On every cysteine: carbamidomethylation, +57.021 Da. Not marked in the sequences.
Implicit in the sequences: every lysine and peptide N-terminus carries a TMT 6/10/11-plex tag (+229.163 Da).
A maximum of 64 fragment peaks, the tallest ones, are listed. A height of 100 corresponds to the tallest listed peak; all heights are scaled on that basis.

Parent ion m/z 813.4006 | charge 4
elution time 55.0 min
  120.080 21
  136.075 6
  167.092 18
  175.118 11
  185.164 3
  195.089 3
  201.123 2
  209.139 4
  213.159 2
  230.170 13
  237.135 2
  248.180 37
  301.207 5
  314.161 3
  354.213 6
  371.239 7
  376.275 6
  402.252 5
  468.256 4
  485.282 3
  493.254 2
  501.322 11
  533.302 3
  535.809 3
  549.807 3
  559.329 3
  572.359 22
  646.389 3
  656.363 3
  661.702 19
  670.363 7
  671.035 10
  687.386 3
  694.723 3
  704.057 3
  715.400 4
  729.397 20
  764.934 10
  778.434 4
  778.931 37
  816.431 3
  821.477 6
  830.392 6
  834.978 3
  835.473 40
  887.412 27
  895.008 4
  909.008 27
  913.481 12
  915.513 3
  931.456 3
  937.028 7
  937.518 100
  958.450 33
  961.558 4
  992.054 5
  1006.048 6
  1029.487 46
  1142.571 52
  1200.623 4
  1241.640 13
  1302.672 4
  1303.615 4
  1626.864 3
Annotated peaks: [(175.118, "y1 +R"), (533.302, "y5"), (646.389, "y6 +L"), (1200.623, "y11"), (559.329, "b3 +SLE"), (687.386, "b4 +Q"), (816.431, "b5 +E"), (931.456, "b6 +D"), (670.363, "b4-NH3"), (120.080, "imm F"), (230.170, "tag ion")]
ID: SLEQEDQEDITAFDLSPDNEVLVTASR
Estimated confidence: 0.90
Also possible: none found
Mods: only the fixed ones | Formula: C135[13C]4H221N34[15N]O54 | Error: +0.2 ppm | Intensity explained: 10% | Protein: Transducin beta-like protein 3 (TBL3, Q12788) | Organism: Homo sapiens | Observed mass: 3249.573 Da

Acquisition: The material is from Homo sapiens. Conditions of this sample: strain: SaOS-2; material: osteosarcoma cells; tmt mix: MST4 overexpression and empty vector control, three replicates each. Peptides were generated by digestion with trypsin. The fragmentation method was HCD, and the measurements were made on Orbitrap Fusion.